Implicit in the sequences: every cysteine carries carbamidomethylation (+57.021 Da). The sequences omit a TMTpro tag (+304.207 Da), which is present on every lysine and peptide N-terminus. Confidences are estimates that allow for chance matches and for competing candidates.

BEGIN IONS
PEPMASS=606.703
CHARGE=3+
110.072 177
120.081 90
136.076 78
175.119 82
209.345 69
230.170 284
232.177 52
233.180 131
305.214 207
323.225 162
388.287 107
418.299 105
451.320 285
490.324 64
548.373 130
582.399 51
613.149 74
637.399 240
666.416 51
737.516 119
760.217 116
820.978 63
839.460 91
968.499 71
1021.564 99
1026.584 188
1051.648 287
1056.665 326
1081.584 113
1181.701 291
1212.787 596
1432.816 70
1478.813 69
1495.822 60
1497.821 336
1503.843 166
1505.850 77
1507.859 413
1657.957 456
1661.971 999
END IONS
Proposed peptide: KIESDWK (firm)
Intensity explained: 20%
Bonds covered: 5 of 6
Protein: Peptide-N(4)-(N-acetyl-beta-glucosaminyl)asparagine amidase (NGLY1, A0A9F2QV16)
What each peak is:
305.21 → intact tag
451.32 → y1
490.32 → b3++
637.40 → y2
737.52 → b1
839.46 → y4
968.50 → y5
1081.58 → y6
1181.70 → b5

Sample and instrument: Sample organism: Python bivittatus. The sample: material: heart ventricle tissue; mixed: pooled feeding timepoints (TMT multiplex). Proteins were cut into peptides with trypsin. Mass spectrometer: Q Exactive HF-X. Peaks come from MaxQuant's processed lists, in which most multiply charged fragments are given as 1+.